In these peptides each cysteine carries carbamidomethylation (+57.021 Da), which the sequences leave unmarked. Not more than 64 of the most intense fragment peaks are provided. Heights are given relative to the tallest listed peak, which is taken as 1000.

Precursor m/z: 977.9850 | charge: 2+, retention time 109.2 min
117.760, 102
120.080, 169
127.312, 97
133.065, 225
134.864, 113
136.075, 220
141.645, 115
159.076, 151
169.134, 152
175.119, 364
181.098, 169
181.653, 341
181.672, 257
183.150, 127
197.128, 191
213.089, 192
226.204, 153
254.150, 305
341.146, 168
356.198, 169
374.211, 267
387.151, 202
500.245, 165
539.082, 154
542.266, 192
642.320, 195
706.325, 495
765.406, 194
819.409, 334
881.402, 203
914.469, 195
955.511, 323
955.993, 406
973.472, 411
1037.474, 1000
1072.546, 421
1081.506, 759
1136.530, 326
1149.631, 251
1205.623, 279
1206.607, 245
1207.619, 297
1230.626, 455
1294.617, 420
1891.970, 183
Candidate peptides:
1. LASLFESAVSMLPM(ox)SEAR (0.90)
Monoisotopic mass: 1953.9540 Da | Precursor mass error: +0.7 ppm | Explained intensity: 37% | Backbone bonds with an ion: 5 of 17 | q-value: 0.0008 | From protein: ESX-1 secretion system protein EccA1 (eccA1, P9WPH9) | Organism: Mycobacterium tuberculosis | Precursor neutral mass: 1953.955 Da | Stretches of unproven order: L1-E6, S7-A8, S10-L12, P13-A17
Peak assignments:
117.760, 102 (?)
120.080, 169 (Imm-F)
127.312, 97 (?)
133.065, 225 (?)
134.864, 113 (?)
136.075, 220 (?)
141.645, 115 (?)
159.076, 151 (?)
169.134, 152 (?)
175.119, 364 (y1)
181.098, 169 (?)
181.653, 341 (?)
181.672, 257 (?)
183.150, 127 (?)
197.128, 191 (?)
213.089, 192 (?)
226.204, 153 (?)
254.150, 305 (b3-18)
341.146, 168 (?)
356.198, 169 (?)
374.211, 267 (?)
387.151, 202 (?)
500.245, 165 (?)
539.082, 154 (?)
542.266, 192 (?)
642.320, 195 (y6-64)
706.325, 495 (y6)
765.406, 194 (?)
819.409, 334 (b8)
881.402, 203 (?)
914.469, 195 (?)
955.511, 323 (?)
955.993, 406 (?)
973.472, 411 (y9-64)
1037.474, 1000 (y9)
1072.546, 421 (y10-64)
1081.506, 759 (?)
1136.530, 326 (y10)
1149.631, 251 (?)
1205.623, 279 (?)
1206.607, 245 (?)
1207.619, 297 (?)
1230.626, 455 (?)
1294.617, 420 (y12)
1891.970, 183 (?)

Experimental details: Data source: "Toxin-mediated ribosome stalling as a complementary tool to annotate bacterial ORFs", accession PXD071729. organism=Mycobacterium tuberculosis H37Rv. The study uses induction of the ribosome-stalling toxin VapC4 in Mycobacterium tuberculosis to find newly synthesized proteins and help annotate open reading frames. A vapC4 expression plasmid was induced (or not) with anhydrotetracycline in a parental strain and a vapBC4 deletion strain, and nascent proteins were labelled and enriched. The digestion used trypsin. Analysis was carried out on Orbitrap Eclipse.